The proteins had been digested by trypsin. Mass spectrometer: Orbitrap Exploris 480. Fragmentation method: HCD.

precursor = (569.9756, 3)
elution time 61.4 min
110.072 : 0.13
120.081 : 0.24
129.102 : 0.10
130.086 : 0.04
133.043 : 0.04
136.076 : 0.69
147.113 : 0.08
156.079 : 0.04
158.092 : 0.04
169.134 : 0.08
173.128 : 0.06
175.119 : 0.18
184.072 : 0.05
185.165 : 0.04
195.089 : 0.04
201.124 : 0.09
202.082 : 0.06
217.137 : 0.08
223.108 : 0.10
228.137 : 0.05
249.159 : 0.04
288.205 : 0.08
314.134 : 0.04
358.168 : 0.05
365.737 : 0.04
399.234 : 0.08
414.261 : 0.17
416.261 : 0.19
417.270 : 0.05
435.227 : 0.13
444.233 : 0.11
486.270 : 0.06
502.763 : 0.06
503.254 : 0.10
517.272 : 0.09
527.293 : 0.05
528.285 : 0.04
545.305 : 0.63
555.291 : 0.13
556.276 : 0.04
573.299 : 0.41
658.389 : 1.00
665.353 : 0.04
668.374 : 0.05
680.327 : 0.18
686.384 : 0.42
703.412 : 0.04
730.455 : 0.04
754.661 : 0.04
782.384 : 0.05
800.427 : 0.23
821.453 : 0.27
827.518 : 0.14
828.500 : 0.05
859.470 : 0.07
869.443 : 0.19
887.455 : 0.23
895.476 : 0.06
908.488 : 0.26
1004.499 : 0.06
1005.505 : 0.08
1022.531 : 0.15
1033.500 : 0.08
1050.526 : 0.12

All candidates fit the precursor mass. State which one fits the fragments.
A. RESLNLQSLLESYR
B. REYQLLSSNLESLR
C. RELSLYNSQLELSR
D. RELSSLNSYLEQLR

Best fit: D
Totals of matched b and y ions: 3 for A, 2 for B, 4 for C and 16 for D.

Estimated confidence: 0.99
Fragment ions: 658.389 y5, 136.076 Y immonium, 545.305 y4, 686.384 b6, 573.299 b5, 821.453 y6, 908.488 y7, 887.455 b8, 800.427 b7, 869.443 b8-H2O, 416.261 y3, 175.119 y1, 1022.531 y8, 435.227 b8-H2O^2, 555.291 b5-H2O, 1050.526 b9, 444.233 b8^2, 503.254 y8-NH3^2, 201.124 internal-LS, 288.205 y2, 1033.500 b9-NH3, 399.234 b3, 1005.505 y8-NH3, 859.470 a8, 486.270 b4, 173.128 internal-LS-CO, 502.763 y8-H2O^2, 202.082 internal-NS, 184.072 internal-NS-H2O, 527.293 y4-H2O, 668.374 b6-H2O, 556.276 b5-NH3, 158.092 y1-NH3, 528.285 y4-NH3